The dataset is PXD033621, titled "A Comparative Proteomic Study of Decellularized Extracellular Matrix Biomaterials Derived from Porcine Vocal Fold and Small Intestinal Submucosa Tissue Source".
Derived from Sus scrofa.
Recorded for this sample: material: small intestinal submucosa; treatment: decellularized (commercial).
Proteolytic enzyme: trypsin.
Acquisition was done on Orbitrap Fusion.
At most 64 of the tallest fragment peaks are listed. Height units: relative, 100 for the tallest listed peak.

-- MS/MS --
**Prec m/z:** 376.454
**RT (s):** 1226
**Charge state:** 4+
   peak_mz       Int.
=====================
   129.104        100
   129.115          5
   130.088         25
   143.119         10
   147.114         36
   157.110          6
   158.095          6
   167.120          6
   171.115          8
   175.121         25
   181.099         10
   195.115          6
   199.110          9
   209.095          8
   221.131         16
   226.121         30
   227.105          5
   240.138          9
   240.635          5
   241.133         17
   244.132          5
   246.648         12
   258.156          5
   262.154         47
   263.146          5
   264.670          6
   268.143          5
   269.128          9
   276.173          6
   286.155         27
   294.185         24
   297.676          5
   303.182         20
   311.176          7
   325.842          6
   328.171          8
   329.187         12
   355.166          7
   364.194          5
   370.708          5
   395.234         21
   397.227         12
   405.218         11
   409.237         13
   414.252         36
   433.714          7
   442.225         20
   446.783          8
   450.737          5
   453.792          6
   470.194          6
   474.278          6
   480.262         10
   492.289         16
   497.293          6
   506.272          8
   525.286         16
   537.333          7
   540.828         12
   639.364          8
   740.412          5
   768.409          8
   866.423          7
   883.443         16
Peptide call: REKPQEDKPTFK
ID confidence: very high
Modifications: none | Theoretical neutral mass: 1501.7889 Da | Cleavages seen: 9 of 11 | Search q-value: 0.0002 | Neutral mass: 1501.787 Da | Residues the ladder does not order: R1-E2, P4-Q5
Peaks accounted for: 129.104 [y1-H2O] | 129.115 [a1] | 130.088 [y1-NH3] | 147.114 [y1] | 246.648 [y4++] | 258.156 [a2] | 268.143 [b2-H2O] | 269.128 [b2-NH3] | 276.173 [y2-H2O] | 286.155 [b2] | 294.185 [y2] | 355.166 [int PQE] | 395.234 [y3] | 397.227 [b3-NH3] | 414.252 [b3] | 433.714 [b7-NH3++] | 442.225 [b7++] | 470.194 [int PQED] | 474.278 [y4-H2O] | 492.289 [y4] | 506.272 [b8++] | 639.364 [b5] | 740.412 [a6] | 768.409 [b6] | 883.443 [b7]